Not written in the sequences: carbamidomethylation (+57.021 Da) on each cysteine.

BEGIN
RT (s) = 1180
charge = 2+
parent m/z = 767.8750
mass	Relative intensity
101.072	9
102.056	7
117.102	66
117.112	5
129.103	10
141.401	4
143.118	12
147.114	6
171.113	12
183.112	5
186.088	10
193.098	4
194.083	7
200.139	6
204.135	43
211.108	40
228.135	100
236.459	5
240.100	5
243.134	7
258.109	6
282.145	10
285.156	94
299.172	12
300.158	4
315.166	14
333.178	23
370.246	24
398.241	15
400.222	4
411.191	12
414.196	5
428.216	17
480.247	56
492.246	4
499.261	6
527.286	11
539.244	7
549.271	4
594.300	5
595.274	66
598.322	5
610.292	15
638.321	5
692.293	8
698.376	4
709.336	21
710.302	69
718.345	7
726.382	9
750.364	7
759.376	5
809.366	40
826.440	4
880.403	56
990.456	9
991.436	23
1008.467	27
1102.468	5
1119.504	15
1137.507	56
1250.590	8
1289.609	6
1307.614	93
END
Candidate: VQGLEQAVDN(deam)FEGK
P(correct): 0.99
PTMs: deamidation on N10
Chemical formula: C66H103N17O25
Explained intensity: 85%
Bonds covered: 13 of 13
Protein: BAG family molecular chaperone regulator 3 (BAG3, O95817)
Taxon: Homo sapiens
Measured neutral mass: 1533.735 Da
What each peak is: 101.072 [Q immonium], 102.056 [E immonium], 129.103 [y1-18], 143.118 [internal GL-28], 147.114 [y1], 171.113 [internal GL], 186.088 [internal QG], 200.139 [a2], 204.135 [y2], 211.108 [b2-17], 228.135 [b2], 240.100 [internal EQ-18], 243.134 [internal LE], 258.109 [internal EQ], 282.145 [internal GLE-18], 285.156 [b3], 299.172 [internal QGL], 300.158 [internal GLE], 315.166 [y3-18], 333.178 [y3], 370.246 [a4], 398.241 [b4], 414.196 [internal QAVD], 428.216 [internal QGLE], 480.247 [y4], 527.286 [b5], 595.274 [y5], 638.321 [b6-17], 692.293 [y6-18], 709.336 [y13-18^2], 710.302 [y6], 718.345 [y13^2], 726.382 [b7], 809.366 [y7], 880.403 [y8], 990.456 [y9-18], 991.436 [y9-17], 1008.467 [y9], 1119.504 [y10-18], 1137.507 [y10], 1250.590 [y11], 1289.609 [y12-18], 1307.614 [y12]

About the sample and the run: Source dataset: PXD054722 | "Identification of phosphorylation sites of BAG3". Organism(s): Homo sapiens. Experimental condition: strain: HEK293; material: cells; genotype: BAG3-FLAG + CaMKIIβ(D-S)-Myc overexpression; extract: anti-FLAG immunoprecipitate, BAG3 gel band, trypsin digest. Digested with trypsin. Fragmentation: HCD; instrument: Q Exactive.